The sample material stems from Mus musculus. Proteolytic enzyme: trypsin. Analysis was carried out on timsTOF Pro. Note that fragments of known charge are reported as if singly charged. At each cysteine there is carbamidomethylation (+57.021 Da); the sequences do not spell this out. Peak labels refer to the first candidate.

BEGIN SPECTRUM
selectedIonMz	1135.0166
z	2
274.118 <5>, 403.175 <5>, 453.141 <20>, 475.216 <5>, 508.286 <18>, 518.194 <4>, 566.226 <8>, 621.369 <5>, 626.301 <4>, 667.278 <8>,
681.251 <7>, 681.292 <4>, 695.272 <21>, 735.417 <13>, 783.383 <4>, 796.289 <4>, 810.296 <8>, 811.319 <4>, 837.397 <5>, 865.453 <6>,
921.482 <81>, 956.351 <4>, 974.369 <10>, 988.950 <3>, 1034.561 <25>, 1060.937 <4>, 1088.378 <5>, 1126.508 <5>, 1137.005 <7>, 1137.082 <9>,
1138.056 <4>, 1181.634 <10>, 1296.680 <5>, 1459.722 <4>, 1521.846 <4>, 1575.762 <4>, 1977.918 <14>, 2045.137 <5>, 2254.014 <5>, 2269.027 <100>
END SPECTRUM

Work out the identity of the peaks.
508.286: y4+ | 621.369: y5+ +I | 735.417: y6+ +N | 921.482: y8+ +GE | 1034.561: y9+ +I | 1181.634: y10+ +F | 1296.680: y11+ +D | 1459.722: y12+ +Y | 988.950: y16++ | 453.141: b3+ +YEC | 566.226: b4+ +L | 695.272: b5+ +E | 810.296: b6+ +D | 1088.378: b8+ +YD | 667.278: a5+ | 1126.508: p-NH3++ | 518.194: CLED internal

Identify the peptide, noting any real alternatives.
YECLEDYDFIGENIYLGR (confidence 99%)

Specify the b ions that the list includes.
b3, b4, b5, b6 and b8.